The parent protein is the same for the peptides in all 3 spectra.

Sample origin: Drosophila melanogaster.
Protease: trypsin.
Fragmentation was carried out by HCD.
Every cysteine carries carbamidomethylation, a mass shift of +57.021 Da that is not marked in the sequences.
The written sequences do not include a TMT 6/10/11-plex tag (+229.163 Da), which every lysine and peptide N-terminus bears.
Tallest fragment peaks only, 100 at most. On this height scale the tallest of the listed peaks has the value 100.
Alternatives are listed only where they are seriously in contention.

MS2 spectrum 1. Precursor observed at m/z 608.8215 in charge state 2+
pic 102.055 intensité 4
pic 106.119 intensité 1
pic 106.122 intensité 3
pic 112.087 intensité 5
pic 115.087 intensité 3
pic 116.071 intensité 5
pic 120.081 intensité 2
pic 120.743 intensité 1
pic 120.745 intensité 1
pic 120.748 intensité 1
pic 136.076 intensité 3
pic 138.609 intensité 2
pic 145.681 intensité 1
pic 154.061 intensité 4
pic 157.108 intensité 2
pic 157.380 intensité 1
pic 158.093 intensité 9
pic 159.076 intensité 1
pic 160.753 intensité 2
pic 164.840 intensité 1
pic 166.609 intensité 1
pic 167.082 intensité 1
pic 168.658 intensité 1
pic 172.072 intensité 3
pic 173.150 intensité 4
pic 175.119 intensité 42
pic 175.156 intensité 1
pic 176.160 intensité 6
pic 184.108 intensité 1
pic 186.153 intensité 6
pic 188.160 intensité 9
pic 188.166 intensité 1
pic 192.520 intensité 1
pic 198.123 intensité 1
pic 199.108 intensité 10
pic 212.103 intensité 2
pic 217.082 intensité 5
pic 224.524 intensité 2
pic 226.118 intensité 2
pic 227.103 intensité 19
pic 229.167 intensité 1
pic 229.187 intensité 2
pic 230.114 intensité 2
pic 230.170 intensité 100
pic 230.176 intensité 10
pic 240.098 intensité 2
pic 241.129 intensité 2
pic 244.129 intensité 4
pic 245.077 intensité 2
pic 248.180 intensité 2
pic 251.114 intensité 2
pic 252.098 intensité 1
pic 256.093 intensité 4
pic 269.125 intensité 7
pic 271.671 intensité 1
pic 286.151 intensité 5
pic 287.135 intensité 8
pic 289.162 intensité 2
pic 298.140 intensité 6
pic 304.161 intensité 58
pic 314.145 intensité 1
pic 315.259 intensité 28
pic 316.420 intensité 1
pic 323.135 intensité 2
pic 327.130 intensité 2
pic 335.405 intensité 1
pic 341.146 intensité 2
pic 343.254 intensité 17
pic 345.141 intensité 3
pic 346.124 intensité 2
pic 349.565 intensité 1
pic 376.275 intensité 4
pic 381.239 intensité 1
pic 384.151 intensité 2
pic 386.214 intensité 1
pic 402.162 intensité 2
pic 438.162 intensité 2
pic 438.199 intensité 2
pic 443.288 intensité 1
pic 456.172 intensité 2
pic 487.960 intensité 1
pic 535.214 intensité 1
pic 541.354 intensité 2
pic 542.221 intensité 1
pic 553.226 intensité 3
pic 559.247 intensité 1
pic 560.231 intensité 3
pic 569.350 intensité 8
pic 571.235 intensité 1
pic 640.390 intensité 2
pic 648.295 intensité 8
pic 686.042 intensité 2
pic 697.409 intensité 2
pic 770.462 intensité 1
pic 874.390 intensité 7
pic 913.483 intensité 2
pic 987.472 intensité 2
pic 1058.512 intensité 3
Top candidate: LPEAGTDER
Confidence: 0.99
Annotation:
- immonium E, 102.055
- immonium R-NH3, 112.087
- y1-H2O, 157.108
- y1-NH3, 158.093
- y1, 175.119
- int(AGT-H2O), 212.103
- int(AGT), 230.114
- whole tag, 230.170
- y2-H2O, 286.151
- y2-NH3, 287.135
- int(PEA), 298.140
- y2, 304.161
- a1, 315.259
- b1, 343.254
- int(AGTD), 345.141
- int(TDE), 346.124
- y3-NH3, 402.162
- a3, 541.354
- y5-H2O, 559.247
- y5-NH3, 560.231
- b3, 569.350
- int(PEAGTD), 571.235
- b4, 640.390
- y6, 648.295
- b5, 697.409
- y8, 874.390
- b7, 913.483

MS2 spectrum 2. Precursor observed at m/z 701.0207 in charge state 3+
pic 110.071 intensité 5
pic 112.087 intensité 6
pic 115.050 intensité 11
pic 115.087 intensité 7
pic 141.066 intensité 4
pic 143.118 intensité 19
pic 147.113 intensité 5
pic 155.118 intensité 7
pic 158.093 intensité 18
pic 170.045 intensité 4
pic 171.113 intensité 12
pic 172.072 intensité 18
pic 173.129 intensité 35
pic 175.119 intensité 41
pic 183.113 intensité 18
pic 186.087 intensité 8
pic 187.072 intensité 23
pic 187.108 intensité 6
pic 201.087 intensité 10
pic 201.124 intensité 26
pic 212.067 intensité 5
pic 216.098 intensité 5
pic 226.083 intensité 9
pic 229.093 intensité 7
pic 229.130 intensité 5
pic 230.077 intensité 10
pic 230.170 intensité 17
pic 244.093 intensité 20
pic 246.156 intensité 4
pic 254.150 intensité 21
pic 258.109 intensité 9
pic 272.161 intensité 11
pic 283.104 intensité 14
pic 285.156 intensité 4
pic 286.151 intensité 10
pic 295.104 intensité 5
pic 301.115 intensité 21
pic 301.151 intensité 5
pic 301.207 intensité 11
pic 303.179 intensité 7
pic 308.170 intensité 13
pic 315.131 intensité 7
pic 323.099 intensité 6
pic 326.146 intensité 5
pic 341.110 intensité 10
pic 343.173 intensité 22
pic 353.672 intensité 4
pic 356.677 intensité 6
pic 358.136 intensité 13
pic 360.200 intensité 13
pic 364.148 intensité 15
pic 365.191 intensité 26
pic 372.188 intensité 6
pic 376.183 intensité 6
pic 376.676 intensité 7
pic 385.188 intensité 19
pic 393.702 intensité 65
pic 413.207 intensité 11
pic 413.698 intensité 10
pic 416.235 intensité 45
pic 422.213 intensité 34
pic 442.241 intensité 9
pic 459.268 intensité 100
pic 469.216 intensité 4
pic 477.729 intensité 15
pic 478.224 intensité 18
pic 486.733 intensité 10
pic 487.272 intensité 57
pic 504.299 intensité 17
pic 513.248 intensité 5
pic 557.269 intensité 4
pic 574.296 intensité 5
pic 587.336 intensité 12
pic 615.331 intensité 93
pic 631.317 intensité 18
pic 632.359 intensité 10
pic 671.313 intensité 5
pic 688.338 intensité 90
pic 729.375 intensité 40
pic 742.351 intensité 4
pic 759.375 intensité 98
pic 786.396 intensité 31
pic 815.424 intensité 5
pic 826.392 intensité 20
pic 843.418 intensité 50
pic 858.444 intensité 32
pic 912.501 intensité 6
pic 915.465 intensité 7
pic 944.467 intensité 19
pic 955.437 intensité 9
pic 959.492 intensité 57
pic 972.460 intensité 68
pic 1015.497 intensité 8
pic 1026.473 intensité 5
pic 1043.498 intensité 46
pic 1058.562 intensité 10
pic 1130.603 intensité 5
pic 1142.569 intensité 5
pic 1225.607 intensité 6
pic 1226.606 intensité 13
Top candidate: ADAQNGGEAVTVAGGDVGGAR
Confidence: 0.99
Annotation:
- immonium R-NH3, 112.087
- int(GG), 115.050
- int(AV-CO), 143.118
- y1-NH3, 158.093
- int(AV), 171.113
- int(NG), 172.072
- int(VT-CO), 173.129
- y1, 175.119
- int(VT-H2O), 183.113
- int(AGG), 186.087
- int(DA), 187.072
- int(EA), 201.087
- int(VT), 201.124
- int(GGE-H2O), 226.083
- int(NGG), 229.093
- y2-NH3, 229.130
- int(GGD), 230.077
- whole tag, 230.170
- int(GGE), 244.093
- y2, 246.156
- int(AVT-H2O), 254.150
- int(GEA), 258.109
- int(AVT), 272.161
- int(VAGG), 285.156
- y3-NH3, 286.151
- int(AGGD), 301.115
- b1, 301.207
- y3, 303.179
- int(DAQ), 315.131
- y4-NH3, 343.173
- int(NGGE), 358.136
- y4, 360.200
- b2, 416.235
- y5-NH3, 442.241
- y5, 459.268
- b3, 487.272
- y6-NH3, 557.269
- y6, 574.296
- a4, 587.336
- b4, 615.331
- y7, 631.317
- y8-NH3, 671.313
- y8, 688.338
- b5, 729.375
- y9-NH3, 742.351
- y9, 759.375
- b6, 786.396
- a7, 815.424
- b7-NH3, 826.392
- b7, 843.418
- y10, 858.444
- a8, 944.467
- b8-NH3, 955.437
- y11, 959.492
- b8, 972.460
- a9, 1015.497
- b9-NH3, 1026.473
- b9, 1043.498
- y12, 1058.562
- b10, 1142.569
- b11-H2O, 1225.607

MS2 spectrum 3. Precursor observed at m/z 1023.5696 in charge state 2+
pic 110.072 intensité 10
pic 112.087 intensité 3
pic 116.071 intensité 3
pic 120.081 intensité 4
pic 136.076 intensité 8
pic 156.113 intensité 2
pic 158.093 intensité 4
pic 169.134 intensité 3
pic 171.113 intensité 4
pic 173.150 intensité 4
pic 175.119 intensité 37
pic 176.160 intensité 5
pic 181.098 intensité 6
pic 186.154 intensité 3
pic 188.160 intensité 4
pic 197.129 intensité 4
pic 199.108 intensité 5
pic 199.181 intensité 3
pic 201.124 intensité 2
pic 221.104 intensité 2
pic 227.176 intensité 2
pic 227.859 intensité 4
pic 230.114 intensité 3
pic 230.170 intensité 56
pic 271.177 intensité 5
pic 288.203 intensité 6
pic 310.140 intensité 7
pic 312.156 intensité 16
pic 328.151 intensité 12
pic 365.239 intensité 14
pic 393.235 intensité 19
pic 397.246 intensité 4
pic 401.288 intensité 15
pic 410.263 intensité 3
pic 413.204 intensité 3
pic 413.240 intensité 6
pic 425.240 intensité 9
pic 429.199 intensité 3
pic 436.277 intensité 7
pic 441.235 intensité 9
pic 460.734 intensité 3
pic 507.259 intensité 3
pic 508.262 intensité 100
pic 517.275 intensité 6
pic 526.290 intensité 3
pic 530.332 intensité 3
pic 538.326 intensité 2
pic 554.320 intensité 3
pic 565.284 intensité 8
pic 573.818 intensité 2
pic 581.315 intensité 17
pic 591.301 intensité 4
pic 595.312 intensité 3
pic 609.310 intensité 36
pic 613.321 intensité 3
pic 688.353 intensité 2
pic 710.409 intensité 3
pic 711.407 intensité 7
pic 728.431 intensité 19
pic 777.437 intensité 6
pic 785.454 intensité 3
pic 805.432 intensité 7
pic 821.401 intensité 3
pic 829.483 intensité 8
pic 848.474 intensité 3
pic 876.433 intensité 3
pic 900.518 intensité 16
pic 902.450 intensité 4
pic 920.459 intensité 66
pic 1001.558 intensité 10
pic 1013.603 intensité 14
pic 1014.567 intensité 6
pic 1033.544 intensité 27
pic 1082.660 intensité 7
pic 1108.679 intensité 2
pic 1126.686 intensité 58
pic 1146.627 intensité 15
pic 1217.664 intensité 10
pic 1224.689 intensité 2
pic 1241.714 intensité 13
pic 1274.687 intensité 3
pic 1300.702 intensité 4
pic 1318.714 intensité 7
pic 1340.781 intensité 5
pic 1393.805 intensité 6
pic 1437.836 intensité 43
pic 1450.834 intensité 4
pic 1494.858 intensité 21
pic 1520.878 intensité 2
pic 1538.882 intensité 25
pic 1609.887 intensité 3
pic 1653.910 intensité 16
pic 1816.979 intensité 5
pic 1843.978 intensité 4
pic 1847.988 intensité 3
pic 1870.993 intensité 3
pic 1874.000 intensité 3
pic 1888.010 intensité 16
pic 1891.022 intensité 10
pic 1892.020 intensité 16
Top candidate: YDTPVDIIATPTEIIR
Confidence: 0.99
Annotation:
- immonium R-NH3, 112.087
- immonium Y, 136.076
- y1-NH3, 158.093
- int(PV-CO), 169.134
- int(TP-CO), 171.113
- y1, 175.119
- int(TP-H2O), 181.098
- int(PV), 197.129
- int(TP), 199.108
- int(II-CO), 199.181
- int(II), 227.176
- whole tag, 230.170
- y2-NH3, 271.177
- y2, 288.203
- int(PTE-H2O), 310.140
- int(PVD), 312.156
- int(PTE), 328.151
- a1, 365.239
- b1, 393.235
- y3, 401.288
- int(DTPV), 413.204
- int(DIIA), 413.240
- int(PVDI), 425.240
- int(TPTE), 429.199
- int(PTEI), 441.235
- b2, 508.262
- y4, 530.332
- int(PVDII), 538.326
- int(PTEII), 554.320
- a3, 581.315
- b3-H2O, 591.301
- b3, 609.310
- b4-H2O, 688.353
- y6-NH3, 711.407
- y6, 728.431
- a5, 777.437
- b5, 805.432
- y7, 829.483
- y8, 900.518
- b6-H2O, 902.450
- b6, 920.459
- y9, 1013.603
- prec-H2O^2+, 1014.567
- b7, 1033.544
- y10-H2O, 1108.679
- y10, 1126.686
- b8, 1146.627
- b9, 1217.664
- y11-NH3, 1224.689
- y11, 1241.714
- b10-H2O, 1300.702
- b10, 1318.714
- y12, 1340.781
- y13, 1437.836
- y14-H2O, 1520.878
- y14, 1538.882
- y15, 1653.910

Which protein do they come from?
LD30155p (lost, Q9VN21).

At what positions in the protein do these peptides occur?
YDTPVDIIATPTEIIR (222-237), LPEAGTDER (365-373), ADAQNGGEAVTVAGGDVGGAR (516-536).

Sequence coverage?
covered=46; length=545 residues; coverage=8%